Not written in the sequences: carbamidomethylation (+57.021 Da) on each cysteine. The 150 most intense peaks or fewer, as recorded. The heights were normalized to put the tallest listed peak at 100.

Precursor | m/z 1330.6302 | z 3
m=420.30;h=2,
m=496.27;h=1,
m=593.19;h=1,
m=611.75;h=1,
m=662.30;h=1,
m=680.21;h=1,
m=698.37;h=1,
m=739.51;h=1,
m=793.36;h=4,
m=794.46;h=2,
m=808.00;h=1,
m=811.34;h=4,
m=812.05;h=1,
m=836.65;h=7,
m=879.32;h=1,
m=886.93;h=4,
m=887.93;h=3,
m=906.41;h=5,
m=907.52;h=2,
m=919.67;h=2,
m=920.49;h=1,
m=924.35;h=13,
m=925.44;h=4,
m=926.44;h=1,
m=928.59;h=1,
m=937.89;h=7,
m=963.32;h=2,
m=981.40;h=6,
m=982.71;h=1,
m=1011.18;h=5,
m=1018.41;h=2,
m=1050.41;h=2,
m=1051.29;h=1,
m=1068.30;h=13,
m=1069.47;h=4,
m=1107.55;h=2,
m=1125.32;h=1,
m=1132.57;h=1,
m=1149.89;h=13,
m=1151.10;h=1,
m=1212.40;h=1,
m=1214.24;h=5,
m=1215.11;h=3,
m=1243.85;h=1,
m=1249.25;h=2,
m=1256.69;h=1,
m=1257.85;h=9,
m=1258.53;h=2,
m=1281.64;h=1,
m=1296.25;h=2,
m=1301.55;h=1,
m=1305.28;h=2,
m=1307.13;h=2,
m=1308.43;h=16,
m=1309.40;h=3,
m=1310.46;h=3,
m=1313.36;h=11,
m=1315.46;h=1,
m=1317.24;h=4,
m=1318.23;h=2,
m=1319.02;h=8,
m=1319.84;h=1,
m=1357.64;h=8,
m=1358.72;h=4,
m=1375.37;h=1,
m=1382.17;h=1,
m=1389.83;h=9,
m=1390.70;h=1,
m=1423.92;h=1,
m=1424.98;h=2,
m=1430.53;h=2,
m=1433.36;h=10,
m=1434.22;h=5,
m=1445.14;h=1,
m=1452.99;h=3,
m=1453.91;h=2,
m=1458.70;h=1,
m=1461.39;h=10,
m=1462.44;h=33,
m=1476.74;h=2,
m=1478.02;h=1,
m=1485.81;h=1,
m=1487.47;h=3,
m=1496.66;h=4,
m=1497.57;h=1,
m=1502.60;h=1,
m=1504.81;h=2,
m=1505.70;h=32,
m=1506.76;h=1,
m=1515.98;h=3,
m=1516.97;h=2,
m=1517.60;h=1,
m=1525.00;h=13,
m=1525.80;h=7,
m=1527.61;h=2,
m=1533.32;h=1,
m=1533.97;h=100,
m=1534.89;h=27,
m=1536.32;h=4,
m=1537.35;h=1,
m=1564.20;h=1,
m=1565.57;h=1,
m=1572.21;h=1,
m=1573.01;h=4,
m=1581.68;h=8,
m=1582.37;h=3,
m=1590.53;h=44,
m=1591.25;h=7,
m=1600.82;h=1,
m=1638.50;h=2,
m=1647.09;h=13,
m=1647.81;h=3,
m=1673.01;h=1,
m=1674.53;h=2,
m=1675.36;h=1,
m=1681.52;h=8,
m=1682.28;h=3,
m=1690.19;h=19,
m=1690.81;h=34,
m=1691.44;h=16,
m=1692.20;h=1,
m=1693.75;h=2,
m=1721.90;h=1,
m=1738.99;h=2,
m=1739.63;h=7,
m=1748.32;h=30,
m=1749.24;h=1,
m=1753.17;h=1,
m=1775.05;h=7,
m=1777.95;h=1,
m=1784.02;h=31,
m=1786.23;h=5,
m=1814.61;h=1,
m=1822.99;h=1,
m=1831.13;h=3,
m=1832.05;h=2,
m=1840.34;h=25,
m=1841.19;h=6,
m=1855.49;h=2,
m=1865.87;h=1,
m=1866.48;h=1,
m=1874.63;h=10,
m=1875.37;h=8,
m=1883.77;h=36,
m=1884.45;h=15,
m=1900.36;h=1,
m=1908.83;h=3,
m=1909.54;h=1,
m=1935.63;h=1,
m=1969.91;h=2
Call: SHSIADSLLGSGSYTSEYNFTTGTRPQNVGANQEGGMR
Confidence in the match: 99%
Molecular formula: C166H257N51O62S
Theoretical neutral mass: 3988.8246 Da
Intensity explained: 49%
Cleavages seen: 20 of 37
Protein match: Prophage P1 protein 2, mitogenic factor, cell surface lipoprotein (lp_0625, F9UL89)
Species: Lactiplantibacillus plantarum
Neutral mass: 3988.869 Da
Residues whose order the peaks leave open: S1-H2, I4-D6, Y14-T15, F20-T21, G23-R25, P26-V29, G30-E34, G35-R38
Fragment annotation: 420.30 -> y4; 793.36 -> b8-H2O; 794.46 -> b8-H2O iso1; 811.34 -> b8; 836.65 -> y16++; 886.93 -> y17++; 906.41 -> b9-H2O; 907.52 -> b9-H2O iso1; 924.35 -> b9; 925.44 -> b9 iso1; 981.40 -> b10; 1011.18 -> y19++; 1068.30 -> y20++; 1149.89 -> y21++; 1214.24 -> y22++; 1257.85 -> y23++; 1308.43 -> y24++ or b25-H2O++; 1317.24 -> b25++; 1357.64 -> y13; 1358.72 -> y13 iso1; 1389.83 -> y25++; 1433.36 -> y26++; 1461.39 -> y27++; 1476.74 -> b15; 1525.00 -> y29-H2O++ or y29-NH3++; 1533.97 -> y29++; 1536.32 -> b29++; 1581.68 -> y30-NH3++ or y30-H2O++; 1590.53 -> y30++; 1591.25 -> b31-H2O++; 1647.09 -> y31++; 1690.19 -> y32++; 1840.34 -> y35++; 1874.63 -> y36-H2O++; 1883.77 -> y36++

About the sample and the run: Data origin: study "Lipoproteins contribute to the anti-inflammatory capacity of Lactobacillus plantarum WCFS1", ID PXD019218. Organism(s): Lactiplantibacillus plantarum WCFS1. The sample: strain: WCFS1; material: culture supernatant proteins; medium: chemically defined medium; extract: TCA precipitation, SDS-PAGE gel slices; genotype: lgt deletion mutant; fraction: gel slice 5. Protein digestion was performed with trypsin. Acquired on LTQ Orbitrap with CID. MS2 resolution: low (0.5 m/z tolerance).